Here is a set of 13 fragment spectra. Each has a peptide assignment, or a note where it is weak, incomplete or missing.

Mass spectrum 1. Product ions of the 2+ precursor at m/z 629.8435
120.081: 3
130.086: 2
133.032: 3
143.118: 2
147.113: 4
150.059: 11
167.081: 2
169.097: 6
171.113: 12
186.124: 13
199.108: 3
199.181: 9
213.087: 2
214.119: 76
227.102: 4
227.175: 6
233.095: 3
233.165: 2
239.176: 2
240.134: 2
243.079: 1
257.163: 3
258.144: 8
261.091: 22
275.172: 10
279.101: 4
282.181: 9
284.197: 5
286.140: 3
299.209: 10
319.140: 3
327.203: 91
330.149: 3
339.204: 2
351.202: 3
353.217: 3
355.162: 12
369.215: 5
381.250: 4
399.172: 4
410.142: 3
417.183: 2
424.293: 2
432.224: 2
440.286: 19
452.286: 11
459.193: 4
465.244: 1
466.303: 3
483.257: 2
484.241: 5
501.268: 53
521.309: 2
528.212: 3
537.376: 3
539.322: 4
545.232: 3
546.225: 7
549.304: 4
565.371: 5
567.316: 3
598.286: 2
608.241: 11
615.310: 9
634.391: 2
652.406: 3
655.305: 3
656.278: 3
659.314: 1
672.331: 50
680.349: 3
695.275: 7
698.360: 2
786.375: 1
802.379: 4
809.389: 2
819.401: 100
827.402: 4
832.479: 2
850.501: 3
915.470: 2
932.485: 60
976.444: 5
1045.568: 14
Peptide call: [Carbamyl]-GILLFGNPEQK (prob. 0.90)
Monoisotopic mass: 1257.6717 Da
Intensity explained: 72%
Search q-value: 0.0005
Order not shown by the fragments: G1-I2, P8-E9
Peaks accounted for:
  120.081 imm. F
  130.086 y(1)-NH3
  147.113 y(1)
  186.124 a(2)
  199.108 internal PE-CO
  199.181 internal IL-CO
  214.119 b(2)
  227.102 internal PE
  227.175 internal IL
  257.163 y(2)-H2O
  258.144 y(2)-NH3
  275.172 y(2)
  299.209 a(3)
  319.140 internal FGN
  327.203 b(3)
  355.162 internal PEQ
  432.224 internal LFGN
  440.286 b(4)
  483.257 y(4)-H2O
  484.241 y(4)-NH3
  501.268 y(4)
  598.286 y(5)-NH3
  615.310 y(5)
  655.305 y(6)-NH3
  672.331 y(6)
  802.379 y(7)-NH3
  819.401 y(7)
  932.485 y(8)
  1045.568 y(9)

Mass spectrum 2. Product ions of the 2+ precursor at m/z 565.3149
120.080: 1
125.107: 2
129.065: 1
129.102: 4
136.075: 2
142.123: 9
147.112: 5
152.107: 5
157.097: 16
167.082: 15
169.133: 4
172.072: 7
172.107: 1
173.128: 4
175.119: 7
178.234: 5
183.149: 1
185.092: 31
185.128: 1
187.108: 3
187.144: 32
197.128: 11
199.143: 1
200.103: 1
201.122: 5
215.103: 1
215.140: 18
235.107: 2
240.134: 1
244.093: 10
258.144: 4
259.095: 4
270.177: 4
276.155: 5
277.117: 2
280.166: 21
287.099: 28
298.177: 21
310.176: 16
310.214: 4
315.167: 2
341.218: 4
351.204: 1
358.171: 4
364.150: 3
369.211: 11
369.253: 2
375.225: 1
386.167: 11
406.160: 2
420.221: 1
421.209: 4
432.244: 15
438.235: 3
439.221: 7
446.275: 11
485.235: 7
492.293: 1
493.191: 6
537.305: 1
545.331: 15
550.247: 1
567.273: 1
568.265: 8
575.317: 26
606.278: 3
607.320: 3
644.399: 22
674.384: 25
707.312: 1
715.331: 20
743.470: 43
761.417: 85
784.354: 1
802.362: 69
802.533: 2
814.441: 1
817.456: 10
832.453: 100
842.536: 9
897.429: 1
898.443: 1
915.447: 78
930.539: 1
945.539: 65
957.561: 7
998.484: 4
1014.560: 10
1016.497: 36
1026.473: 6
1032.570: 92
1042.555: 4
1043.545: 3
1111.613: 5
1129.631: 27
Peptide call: PSLASVESALR (prob. 0.99)
Monoisotopic mass: 1128.6139 Da
Intensity explained: 47%
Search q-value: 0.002
Order not shown by the fragments: S8-L10
Peaks accounted for:
  157.097 a(2)
  167.082 b(2)-H2O
  173.128 internal SL-CO
  175.119 y(1)
  185.092 b(2)
  185.128 internal LA
  187.108 internal SV
  201.122 internal SL
  240.134 internal ASV-H2O
  258.144 internal ASV
  280.166 b(3)-H2O
  298.177 b(3)
  341.218 a(4)
  351.204 b(4)-H2O
  369.211 b(4)
  438.235 b(5)-H2O
  446.275 y(4)
  537.305 b(6)-H2O
  575.317 y(5)
  674.384 y(6)
  761.417 y(7)
  814.441 y(8)-H2O
  832.453 y(8)
  945.539 y(9)
  1014.560 y(10)-H2O
  1032.570 y(10)

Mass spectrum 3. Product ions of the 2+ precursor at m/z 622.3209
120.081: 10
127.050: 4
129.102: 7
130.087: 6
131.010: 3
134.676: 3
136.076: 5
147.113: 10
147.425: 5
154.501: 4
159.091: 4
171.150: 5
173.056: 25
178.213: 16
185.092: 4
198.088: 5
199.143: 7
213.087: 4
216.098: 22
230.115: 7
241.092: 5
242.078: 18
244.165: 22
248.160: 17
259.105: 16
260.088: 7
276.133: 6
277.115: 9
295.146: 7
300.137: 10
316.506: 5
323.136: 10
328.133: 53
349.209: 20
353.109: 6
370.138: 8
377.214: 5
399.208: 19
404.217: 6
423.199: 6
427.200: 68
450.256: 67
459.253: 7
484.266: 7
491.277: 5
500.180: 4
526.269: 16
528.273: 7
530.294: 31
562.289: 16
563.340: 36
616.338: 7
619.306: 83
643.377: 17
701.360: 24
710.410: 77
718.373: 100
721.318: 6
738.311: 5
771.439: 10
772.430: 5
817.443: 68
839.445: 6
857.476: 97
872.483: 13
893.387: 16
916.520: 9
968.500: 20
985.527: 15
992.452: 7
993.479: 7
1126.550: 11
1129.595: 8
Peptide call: C[Pyro-carbamidomethyl]AIVVVGGTQEK (prob. 0.70)
Peaks accounted for:
  129.102 y(1)-H2O
  130.087 y(1)-NH3
  147.113 y(1)
  198.088 internal GGT-H2O
  216.098 internal GGT
  300.137 a(3)
  328.133 b(3)
  399.208 a(4)
  404.217 y(3)
  427.200 b(4)
  526.269 b(5)
  562.289 y(5)
  619.306 y(6)
  701.360 y(7)-NH3
  718.373 y(7)
  817.443 y(8)
  916.520 y(9)
  968.500 b(10)

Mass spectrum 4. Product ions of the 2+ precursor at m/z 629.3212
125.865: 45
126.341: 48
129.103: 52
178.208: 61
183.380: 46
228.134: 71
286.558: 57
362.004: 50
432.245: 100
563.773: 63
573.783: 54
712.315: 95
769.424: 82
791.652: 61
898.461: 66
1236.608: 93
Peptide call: INMEHSLPSTK isolated at M+1 (prob. 0.99)
Monoisotopic mass: 1255.6231 Da
Intensity explained: 45%
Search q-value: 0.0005
Order not shown by the fragments: I1-N2, H5-S6, P8-K11
Peaks accounted for:
  129.103 y(1)-H2O
  228.134 b(2)
  432.245 y(4)
  712.315 b(6)
  769.424 y(7)
  898.461 y(8)

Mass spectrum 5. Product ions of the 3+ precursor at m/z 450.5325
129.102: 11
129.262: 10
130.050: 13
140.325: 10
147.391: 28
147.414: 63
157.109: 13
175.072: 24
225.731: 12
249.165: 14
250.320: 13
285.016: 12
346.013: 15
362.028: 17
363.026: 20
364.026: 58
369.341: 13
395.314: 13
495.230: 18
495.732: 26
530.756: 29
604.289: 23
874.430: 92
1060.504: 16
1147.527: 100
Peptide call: DSSADNRPGGW[Dioxidation]R (prob. 0.35)
Peaks accounted for:
  157.109 y(1)-H2O
  175.072 a(2)
  495.230 y(8) 2+
  530.756 y(9) 2+
  604.289 y(5)
  874.430 y(7)
  1060.504 y(9)
  1147.527 y(10)

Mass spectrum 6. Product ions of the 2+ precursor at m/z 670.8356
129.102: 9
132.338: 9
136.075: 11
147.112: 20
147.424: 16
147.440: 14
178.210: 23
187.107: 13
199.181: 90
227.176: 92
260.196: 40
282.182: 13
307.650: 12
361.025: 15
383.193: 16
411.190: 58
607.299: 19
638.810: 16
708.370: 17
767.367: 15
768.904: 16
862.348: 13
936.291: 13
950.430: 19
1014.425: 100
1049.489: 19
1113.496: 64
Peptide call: LLVSC[Carbamidomethyl]SADM[Oxidation]SIK isolated at M+1 (prob. 0.85)
Monoisotopic mass: 1338.6523 Da
Intensity explained: 63%
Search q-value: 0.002
Order not shown by the fragments: S4-C5, S6-S10
Peaks accounted for:
  129.102 y(1)-H2O
  147.112 y(1)
  187.107 internal VS
  199.181 a(2)
  227.176 b(2)
  260.196 y(2)
  767.367 y(7)
  950.430 y(9)-CH4SO
  1014.425 y(9)
  1049.489 y(10)-CH4SO
  1113.496 y(10)

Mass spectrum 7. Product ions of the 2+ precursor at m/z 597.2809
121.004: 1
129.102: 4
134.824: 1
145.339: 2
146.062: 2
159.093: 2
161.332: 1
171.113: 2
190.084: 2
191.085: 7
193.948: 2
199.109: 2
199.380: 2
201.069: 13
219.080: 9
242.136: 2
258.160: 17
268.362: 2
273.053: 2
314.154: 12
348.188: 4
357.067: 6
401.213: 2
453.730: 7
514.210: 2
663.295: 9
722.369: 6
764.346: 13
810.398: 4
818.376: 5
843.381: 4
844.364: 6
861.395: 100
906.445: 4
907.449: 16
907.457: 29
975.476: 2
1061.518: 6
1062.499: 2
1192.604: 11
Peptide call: MSLPTAEDSNK isolated at M+1 (prob. 0.99)
Monoisotopic mass: 1191.5442 Da
Intensity explained: 58%
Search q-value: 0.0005
Order not shown by the fragments: A6-D8, S9-K11
Peaks accounted for:
  129.102 y(1)-H2O
  171.113 internal PT-CO
  191.085 a(2)
  199.109 internal PT
  201.069 b(2)-H2O
  219.080 b(2)
  314.154 b(3)-H2O
  348.188 y(3)
  663.295 y(6)
  764.346 y(7)
  843.381 y(8)-H2O
  844.364 y(8)-NH3
  861.395 y(8)
  1061.518 y(10)

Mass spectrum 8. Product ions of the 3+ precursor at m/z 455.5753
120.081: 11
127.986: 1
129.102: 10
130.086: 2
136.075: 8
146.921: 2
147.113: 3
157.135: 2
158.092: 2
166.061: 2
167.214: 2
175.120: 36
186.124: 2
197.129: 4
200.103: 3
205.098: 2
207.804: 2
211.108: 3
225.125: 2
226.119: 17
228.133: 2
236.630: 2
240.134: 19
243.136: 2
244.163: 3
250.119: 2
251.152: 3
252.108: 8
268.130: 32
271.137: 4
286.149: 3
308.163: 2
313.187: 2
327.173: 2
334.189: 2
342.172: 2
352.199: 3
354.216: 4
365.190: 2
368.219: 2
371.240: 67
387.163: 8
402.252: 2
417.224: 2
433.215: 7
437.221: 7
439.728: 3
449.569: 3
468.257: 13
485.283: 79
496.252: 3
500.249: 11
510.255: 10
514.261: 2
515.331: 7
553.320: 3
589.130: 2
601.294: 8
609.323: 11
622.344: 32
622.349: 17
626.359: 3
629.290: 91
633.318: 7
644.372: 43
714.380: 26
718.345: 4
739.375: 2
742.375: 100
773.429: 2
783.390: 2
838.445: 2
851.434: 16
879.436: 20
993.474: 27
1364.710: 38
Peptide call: DRDLELHNPVR isolated at M+1 (prob. 0.99)
Monoisotopic mass: 1362.7004 Da
Intensity explained: 63%
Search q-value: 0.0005
Order not shown by the fragments: D1-D3, P9-V10
Peaks accounted for:
  158.092 y(1)-NH3
  175.120 y(1)
  186.124 y(3) 2+
  197.129 internal PV
  225.125 internal LE-H2O
  243.136 internal LE
  251.152 internal LH
  252.108 internal HN
  354.216 y(3)-NH3
  368.219 y(6) 2+
  371.240 y(3)
  387.163 b(3)
  449.569 precursor-NH3 3+
  468.257 y(4)-NH3
  485.283 y(4)
  500.249 b(4)
  514.261 internal RDLE
  601.294 a(5)
  622.344 y(5)
  629.290 b(5)
  714.380 a(6)
  742.375 b(6)
  851.434 a(7)
  879.436 b(7)
  993.474 b(8)

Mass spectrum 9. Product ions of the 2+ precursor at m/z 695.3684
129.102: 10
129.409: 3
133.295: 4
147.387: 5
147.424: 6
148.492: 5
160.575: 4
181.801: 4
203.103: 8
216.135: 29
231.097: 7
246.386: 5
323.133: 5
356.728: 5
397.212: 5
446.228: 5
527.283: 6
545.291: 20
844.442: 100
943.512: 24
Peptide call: TESKVPEVATEAK isolated at M+1 (prob. 0.90)
Monoisotopic mass: 1387.7195 Da
Intensity explained: 80%
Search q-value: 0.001
Order not shown by the fragments: T1-E2, S3-K4, P6-K13
Peaks accounted for:
  129.102 y(1)-H2O
  203.103 a(2)
  216.135 internal SK
  231.097 b(2)
  446.228 b(4)
  527.283 b(5)-H2O
  545.291 b(5)
  844.442 y(8)
  943.512 y(9)

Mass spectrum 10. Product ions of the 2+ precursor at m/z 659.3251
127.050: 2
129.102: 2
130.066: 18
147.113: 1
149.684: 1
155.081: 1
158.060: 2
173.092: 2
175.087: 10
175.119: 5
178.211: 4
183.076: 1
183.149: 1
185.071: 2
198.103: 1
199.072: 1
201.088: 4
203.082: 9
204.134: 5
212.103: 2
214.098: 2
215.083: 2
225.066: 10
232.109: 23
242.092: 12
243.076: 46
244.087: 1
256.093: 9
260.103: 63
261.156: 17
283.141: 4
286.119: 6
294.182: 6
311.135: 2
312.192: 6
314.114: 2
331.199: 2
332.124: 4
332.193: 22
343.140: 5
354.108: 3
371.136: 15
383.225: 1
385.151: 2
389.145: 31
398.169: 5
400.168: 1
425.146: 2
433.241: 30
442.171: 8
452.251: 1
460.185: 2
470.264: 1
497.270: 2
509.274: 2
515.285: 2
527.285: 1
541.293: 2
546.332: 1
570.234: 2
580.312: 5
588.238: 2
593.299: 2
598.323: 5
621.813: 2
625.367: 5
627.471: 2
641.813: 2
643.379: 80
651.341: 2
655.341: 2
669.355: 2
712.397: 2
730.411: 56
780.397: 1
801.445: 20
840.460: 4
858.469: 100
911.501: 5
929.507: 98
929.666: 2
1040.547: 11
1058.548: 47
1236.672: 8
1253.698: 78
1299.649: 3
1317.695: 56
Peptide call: GW[Oxidation]EAGASPLTAGGK (prob. 0.75)
Peaks accounted for:
  129.102 y(1)-H2O
  147.113 y(1)
  155.081 internal TA-H2O
  173.092 internal TA
  183.076 internal EA-H2O
  201.088 internal EA
  204.134 y(2)
  232.109 a(2)
  242.092 b(2)-H2O
  260.103 b(2)
  261.156 y(3)
  294.182 internal PLT-H2O
  312.192 internal PLT
  314.114 internal W[Oxidation]E-H2O
  332.124 internal W[Oxidation]E
  332.193 y(4)
  371.136 b(3)-H2O
  389.145 b(3)
  433.241 y(5)
  442.171 b(4)-H2O
  460.185 b(4)
  497.270 internal PLTAGG
  546.332 y(6)
  570.234 b(6)-H2O
  588.238 b(6)
  621.813 y(13)-H2O 2+
  625.367 y(7)-H2O
  643.379 y(7)
  712.397 y(8)-H2O
  730.411 y(8)
  801.445 y(9)
  840.460 y(10)-H2O
  858.469 y(10)
  911.501 y(11)-H2O
  929.507 y(11)
  1040.547 y(12)-H2O
  1058.548 y(12)

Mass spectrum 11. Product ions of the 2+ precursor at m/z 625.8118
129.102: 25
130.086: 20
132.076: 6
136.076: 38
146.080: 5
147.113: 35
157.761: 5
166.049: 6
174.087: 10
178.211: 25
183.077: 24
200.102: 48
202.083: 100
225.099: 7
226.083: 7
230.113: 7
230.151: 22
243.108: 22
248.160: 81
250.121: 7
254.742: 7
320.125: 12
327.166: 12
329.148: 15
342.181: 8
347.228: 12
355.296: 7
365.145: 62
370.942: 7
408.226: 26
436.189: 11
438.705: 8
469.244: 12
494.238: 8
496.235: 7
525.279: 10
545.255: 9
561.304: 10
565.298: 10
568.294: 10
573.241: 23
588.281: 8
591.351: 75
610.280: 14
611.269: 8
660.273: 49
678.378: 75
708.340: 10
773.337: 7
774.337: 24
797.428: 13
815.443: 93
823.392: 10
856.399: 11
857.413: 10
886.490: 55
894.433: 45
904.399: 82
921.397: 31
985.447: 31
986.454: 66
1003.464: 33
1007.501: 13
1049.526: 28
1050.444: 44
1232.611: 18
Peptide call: SNYAHSPFVTK (prob. 0.99)
Monoisotopic mass: 1249.6091 Da
Intensity explained: 60%
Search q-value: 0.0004
Cleavage: one end was not made by the enzyme
Order not shown by the fragments: S1-N2, P7-F8
Peaks accounted for:
  129.102 y(1)-H2O
  130.086 y(1)-NH3
  136.076 imm. Y
  147.113 y(1)
  174.087 a(2)
  202.083 b(2)
  225.099 internal HS
  230.151 y(2)-H2O
  248.160 y(2)
  347.228 y(3)
  365.145 b(3)
  408.226 y(7) 2+
  436.189 b(4)
  525.279 y(9) 2+
  573.241 b(5)
  591.351 y(5)
  660.273 b(6)
  678.378 y(6)
  797.428 y(7)-H2O
  815.443 y(7)
  886.490 y(8)
  904.399 b(8)
  985.447 b(9)-H2O
  1003.464 b(9)

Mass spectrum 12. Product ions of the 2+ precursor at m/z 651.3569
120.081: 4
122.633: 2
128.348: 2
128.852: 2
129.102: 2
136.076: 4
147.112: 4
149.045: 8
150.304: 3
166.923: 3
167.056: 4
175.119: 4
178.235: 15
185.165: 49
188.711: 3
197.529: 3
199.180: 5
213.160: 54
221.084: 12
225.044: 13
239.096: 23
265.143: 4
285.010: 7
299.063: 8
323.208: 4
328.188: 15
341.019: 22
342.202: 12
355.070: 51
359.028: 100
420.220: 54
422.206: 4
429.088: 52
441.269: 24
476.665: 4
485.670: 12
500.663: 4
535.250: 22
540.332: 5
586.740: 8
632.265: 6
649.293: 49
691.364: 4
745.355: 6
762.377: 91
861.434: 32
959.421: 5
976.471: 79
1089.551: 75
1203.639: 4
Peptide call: VLLDVLNN[Deamidated]SSAR (prob. 0.99)
Monoisotopic mass: 1300.6987 Da
Intensity explained: 59%
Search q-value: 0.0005
Order not shown by the fragments: V1-L2, S9-A11
Peaks accounted for:
  175.119 y(1)
  185.165 a(2)
  213.160 b(2)
  328.188 internal LDV
  342.202 internal LLD
  420.220 y(4)
  441.269 b(4)
  535.250 y(5)
  540.332 b(5)
  632.265 y(6)-NH3
  649.293 y(6)
  745.355 y(7)-NH3
  762.377 y(7)
  861.434 y(8)
  976.471 y(9)
  1089.551 y(10)

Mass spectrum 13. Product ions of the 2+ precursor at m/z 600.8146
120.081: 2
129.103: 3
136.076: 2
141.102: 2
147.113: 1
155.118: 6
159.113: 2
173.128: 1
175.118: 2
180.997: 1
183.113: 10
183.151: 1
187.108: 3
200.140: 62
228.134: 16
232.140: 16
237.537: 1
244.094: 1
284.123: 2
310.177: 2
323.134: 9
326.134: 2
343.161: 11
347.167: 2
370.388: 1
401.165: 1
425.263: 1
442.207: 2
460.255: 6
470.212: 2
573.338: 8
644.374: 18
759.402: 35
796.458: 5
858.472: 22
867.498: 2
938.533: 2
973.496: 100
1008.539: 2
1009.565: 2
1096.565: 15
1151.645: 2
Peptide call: NIDVN[Deamidated]ALIDGR (prob. 0.99)
Monoisotopic mass: 1199.6146 Da
Intensity explained: 78%
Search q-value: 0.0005
Order not shown by the fragments: N1-I2
Peaks accounted for:
  175.118 y(1)
  200.140 a(2)
  228.134 b(2)
  232.140 y(2)
  326.134 b(3)-NH3
  343.161 b(3)
  347.167 y(3)
  401.165 internal DVN[Deamidated]A
  460.255 y(4)
  573.338 y(5)
  644.374 y(6)
  759.402 y(7)
  858.472 y(8)
  973.496 y(9)

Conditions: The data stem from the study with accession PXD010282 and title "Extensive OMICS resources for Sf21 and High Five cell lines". Species in the dataset: Spodoptera frugiperda and Trichoplusia ni. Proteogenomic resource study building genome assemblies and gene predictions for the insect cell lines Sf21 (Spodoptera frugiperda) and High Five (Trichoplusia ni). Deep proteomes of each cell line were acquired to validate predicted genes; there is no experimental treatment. Enzyme used for proteolysis: trypsin. The peak lists were processed by MaxQuant, which moves fragments of known charge to their 1+ m/z.